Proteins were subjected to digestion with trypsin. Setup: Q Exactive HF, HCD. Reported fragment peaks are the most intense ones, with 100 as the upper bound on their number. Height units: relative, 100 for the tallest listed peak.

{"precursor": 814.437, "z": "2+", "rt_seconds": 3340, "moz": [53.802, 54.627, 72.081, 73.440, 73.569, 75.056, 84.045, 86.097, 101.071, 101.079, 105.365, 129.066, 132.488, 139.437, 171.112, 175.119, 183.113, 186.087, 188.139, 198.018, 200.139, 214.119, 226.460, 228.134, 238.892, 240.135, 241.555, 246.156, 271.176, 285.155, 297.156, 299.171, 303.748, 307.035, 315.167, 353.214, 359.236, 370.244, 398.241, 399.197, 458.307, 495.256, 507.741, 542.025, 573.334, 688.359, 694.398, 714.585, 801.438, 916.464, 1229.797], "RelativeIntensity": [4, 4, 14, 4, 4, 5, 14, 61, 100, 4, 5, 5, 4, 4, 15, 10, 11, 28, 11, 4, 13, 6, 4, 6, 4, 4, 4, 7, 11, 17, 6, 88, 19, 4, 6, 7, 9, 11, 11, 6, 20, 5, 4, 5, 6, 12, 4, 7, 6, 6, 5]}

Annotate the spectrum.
{"175.119": "y1 +R", "246.156": "y2 +A", "359.236": "y3 +L", "458.307": "y4 +V", "573.334": "y5 +D", "688.359": "y6 +D", "801.438": "y7 +I", "916.464": "y8 +D", "171.112": "b2 +IG", "299.171": "b3 +Q", "398.241": "b4 +V", "495.256": "b5-NH3", "271.176": "a3", "370.244": "a4", "186.087": "internal-GQ", "200.139": "internal-QV-CO", "214.119": "internal-VN", "228.134": "internal-QV", "285.155": "internal-GQV", "297.156": "internal-VNT-H2O", "315.167": "internal-VNT", "399.197": "internal-GQVN", "72.081": "V immonium", "84.045": "Q-NH3 immonium", "86.097": "L/I immonium", "101.071": "Q immonium"}

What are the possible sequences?
IGQVNTVDIDDVLAR (prob. 99%)